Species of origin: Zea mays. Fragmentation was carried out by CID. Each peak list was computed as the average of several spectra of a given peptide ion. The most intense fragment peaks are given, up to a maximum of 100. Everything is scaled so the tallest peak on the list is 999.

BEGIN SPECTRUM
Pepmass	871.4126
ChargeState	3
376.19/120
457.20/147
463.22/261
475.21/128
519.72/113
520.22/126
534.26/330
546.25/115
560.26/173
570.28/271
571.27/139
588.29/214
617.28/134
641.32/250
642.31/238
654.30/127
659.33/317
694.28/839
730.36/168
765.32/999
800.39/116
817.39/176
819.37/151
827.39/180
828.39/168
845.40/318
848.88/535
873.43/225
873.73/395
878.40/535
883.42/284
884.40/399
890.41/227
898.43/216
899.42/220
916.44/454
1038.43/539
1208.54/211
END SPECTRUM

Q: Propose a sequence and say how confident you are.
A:
* SSVNSIAWAPYEVGLC[Carbamidomethyl]LAC[Carbamidomethyl]ASSGGR (confidence 99%)

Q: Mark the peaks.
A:
m/z 376.19: y4+
m/z 457.20: b5-H2O+
m/z 463.22: y5+
m/z 475.21: b5+
m/z 519.72: y10++
m/z 520.22: y10++ isotope
m/z 534.26: y6+
m/z 546.25: PYEVG internal
m/z 570.28: b6-H2O+
m/z 571.27: b6-H2O+ isotope
m/z 588.29: b6+
m/z 641.32: b7-H2O+
m/z 654.30: y13++
m/z 659.33: b7+
m/z 694.28: y7+
m/z 765.32: y8+
m/z 827.39: b8-H2O+
m/z 828.39: b8-NH3+
m/z 845.40: b8+
m/z 848.88: y16++
m/z 878.40: y9+
m/z 884.40: y17++
m/z 898.43: b9-H2O+
m/z 899.42: b9-NH3+
m/z 916.44: b9+
m/z 1038.43: y10+
m/z 1208.54: y12+

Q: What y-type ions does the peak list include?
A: y4, y5, y6, y7, y8, y9, y10, y12, y13, y16 and y17.

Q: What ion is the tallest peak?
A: Peak at m/z 765.32, assigned y8+: the last 8 residues (ACASSGGR), charge 1+.

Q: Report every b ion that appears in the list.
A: b5, b6, b7, b8 and b9.